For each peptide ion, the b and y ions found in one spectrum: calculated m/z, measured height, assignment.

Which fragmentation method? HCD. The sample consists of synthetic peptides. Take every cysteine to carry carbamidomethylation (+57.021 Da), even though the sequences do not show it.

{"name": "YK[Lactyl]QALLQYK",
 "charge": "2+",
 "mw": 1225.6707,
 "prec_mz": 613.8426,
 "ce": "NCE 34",
 "mass_to_charge": [147.113, 310.176, 364.187, 438.235, 492.245, 532.311, 551.319, 563.282, 664.403, 676.366, 735.440, 789.451, 863.499, 1063.615],
 "ab": [287, 535, 718, 343, 243, 215, 498, 114, 284, 101, 859, 47, 999, 201],
 "ann": ["y1", "y2", "b2", "y3", "b3", "y8++", "y4", "b4", "y5", "b5", "y6", "b6", "y7", "y8"]}

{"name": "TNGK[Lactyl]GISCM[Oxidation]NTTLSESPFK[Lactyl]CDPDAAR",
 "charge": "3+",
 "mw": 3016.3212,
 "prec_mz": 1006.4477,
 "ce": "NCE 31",
 "mass_to_charge": [175.119, 216.098, 237.121, 246.156, 273.119, 317.193, 445.705, 473.235, 529.273, 624.788, 643.341, 644.300, 730.373, 804.331, 841.872, 1004.447, 1037.439, 1151.482, 1273.054, 1293.562, 1335.600, 1353.577, 1386.594, 1464.642, 1769.768],
 "ab": [405, 212, 49, 173, 61, 319, 34, 290, 999, 22, 363, 409, 143, 29, 18, 16, 75, 43, 13, 19, 7, 15, 26, 15, 11],
 "ann": ["y1", "b2", "b4++", "y2", "b3", "y3", "b8++", "b4", "y5", "y10++", "b6", "y6", "b7", "y7", "b15++", "y8", "b9", "b10", "y22++", "b22++", "y11", "b12", "b24++", "y12", "b16"]}

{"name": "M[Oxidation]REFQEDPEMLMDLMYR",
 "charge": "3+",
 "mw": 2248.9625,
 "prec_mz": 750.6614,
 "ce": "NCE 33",
 "mass_to_charge": [175.119, 338.182, 469.223, 476.695, 580.255, 582.307, 589.743, 655.263, 697.334, 708.313, 711.805, 828.374, 837.356, 941.458, 952.383, 1072.499, 1178.478, 1201.541, 1298.594, 1309.519],
 "ab": [447, 161, 148, 171, 171, 484, 116, 77, 594, 231, 88, 999, 133, 647, 791, 469, 360, 195, 300, 169],
 "ann": ["y1", "y2", "y3", "b7++", "b4", "y4", "b9++", "b10++", "y5", "b5", "b11++", "y6", "b6", "y7", "b7", "y8", "b9", "y9", "y10", "b10"]}

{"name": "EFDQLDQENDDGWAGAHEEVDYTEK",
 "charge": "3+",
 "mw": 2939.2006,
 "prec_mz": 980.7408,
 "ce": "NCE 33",
 "mass_to_charge": [147.113, 276.155, 277.118, 377.203, 540.266, 575.257, 633.288, 639.286, 655.293, 674.804, 754.362, 796.355, 853.868, 883.404, 968.403, 1012.447, 1032.925, 1149.506, 1277.564, 1348.602, 1591.702],
 "ab": [464, 565, 358, 643, 999, 194, 137, 196, 531, 228, 401, 509, 395, 378, 313, 416, 299, 645, 935, 739, 198],
 "ann": ["y1", "y2", "b2", "y3", "y4", "y9++", "b5", "y11++", "y5", "y12++", "y6", "y14++", "y15++", "y7", "y17++", "y8", "y18++", "y9", "y11", "y12", "y14"]}